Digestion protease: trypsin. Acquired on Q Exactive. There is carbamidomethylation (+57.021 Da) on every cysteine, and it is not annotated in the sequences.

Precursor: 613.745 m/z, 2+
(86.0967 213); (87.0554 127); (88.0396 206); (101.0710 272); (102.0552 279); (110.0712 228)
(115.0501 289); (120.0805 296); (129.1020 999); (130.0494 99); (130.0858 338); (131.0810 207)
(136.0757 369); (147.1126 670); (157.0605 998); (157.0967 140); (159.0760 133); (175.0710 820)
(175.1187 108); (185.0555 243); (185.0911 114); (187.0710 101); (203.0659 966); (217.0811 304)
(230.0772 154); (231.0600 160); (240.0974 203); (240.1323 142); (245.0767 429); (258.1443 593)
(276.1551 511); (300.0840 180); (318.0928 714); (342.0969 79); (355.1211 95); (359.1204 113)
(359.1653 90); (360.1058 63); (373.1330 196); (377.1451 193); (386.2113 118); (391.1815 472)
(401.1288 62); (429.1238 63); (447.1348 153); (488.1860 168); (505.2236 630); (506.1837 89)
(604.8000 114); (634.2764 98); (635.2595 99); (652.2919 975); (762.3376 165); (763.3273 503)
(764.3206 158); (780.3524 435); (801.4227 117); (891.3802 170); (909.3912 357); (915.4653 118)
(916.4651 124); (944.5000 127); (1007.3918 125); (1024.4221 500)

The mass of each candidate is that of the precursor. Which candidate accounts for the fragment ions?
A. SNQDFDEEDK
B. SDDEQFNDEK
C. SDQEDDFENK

Answer: B
Matching b and y ions: 3 for A, 11 for B and 4 for C.

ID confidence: 0.99
Marked peaks: 87.0554 -> imm N | 88.0396 -> imm D | 101.0710 -> imm Q | 102.0552 -> imm E | 120.0805 -> imm F | 129.1020 -> y1-H2O | 130.0858 -> y1-NH3 | 147.1126 -> y1 | 175.0710 -> a2 | 185.0555 -> b2-H2O | 203.0659 -> b2 | 217.0811 -> int DE-CO | 230.0772 -> int ND | 231.0600 -> int DD | 245.0767 -> int DE | 258.1443 -> y2-H2O | 276.1551 -> y2 | 300.0840 -> b3-H2O | 318.0928 -> b3 | 355.1211 -> int DEQ-H2O | 359.1204 -> int NDE | 360.1058 -> int DDE | 373.1330 -> int DEQ | 377.1451 -> int FND | 391.1815 -> y3 | 429.1238 -> b4-H2O | 447.1348 -> b4 | 505.2236 -> y4 | 506.1837 -> int FNDE | 634.2764 -> y5-H2O | 635.2595 -> y5-NH3 | 652.2919 -> y5 | 762.3376 -> y6-H2O | 763.3273 -> y6-NH3 | 780.3524 -> y6 | 891.3802 -> y7-H2O | 909.3912 -> y7 | 1007.3918 -> y8-NH3 | 1024.4221 -> y8